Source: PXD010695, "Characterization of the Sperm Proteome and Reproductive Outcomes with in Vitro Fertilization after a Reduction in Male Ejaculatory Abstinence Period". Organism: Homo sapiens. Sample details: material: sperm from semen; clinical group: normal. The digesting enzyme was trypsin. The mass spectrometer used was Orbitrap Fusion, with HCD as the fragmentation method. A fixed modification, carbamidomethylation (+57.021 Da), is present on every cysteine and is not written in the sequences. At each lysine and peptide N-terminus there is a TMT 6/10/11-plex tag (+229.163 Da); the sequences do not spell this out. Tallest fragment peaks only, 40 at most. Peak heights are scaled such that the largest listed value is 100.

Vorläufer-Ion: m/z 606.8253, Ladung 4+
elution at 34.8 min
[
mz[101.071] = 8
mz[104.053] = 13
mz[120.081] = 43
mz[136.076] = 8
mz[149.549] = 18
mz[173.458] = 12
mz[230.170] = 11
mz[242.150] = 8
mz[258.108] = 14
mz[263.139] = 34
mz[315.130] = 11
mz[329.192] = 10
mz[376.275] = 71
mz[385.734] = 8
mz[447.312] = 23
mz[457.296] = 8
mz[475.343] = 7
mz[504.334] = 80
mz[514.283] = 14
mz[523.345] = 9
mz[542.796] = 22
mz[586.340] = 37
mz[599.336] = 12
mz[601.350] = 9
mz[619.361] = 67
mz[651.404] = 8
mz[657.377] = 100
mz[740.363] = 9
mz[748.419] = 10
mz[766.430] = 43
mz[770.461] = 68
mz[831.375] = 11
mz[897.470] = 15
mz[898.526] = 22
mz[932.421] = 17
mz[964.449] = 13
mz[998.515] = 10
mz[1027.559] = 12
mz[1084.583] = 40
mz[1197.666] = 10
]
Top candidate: VQEAIQEGIASATMFDGAK, very high, 99%
Mods: only the fixed ones
Molecular formula: C100[13C]8H176N24[15N]2O34S
Calculated mass: 2423.2772 Da
Explained intensity: 78%
Cleavages seen: 15 of 18
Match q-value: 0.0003
Precursor neutral mass: 2423.272 Da
What each peak is:
imm Q 101.071
imm M 104.053
imm F 120.081
intact tag 230.170
int IQ 242.150
int QE 258.108
int QEG 315.130
y1 376.275
y2 447.312
b2 457.296
y3 504.334
b3 586.340
y4-H2O 601.350
y4 619.361
b4 657.377
y5-H2O 748.419
y5 766.430
b5 770.461
y6 897.470
b6 898.526
y7 998.515
b7 1027.559
b8 1084.583
b9 1197.666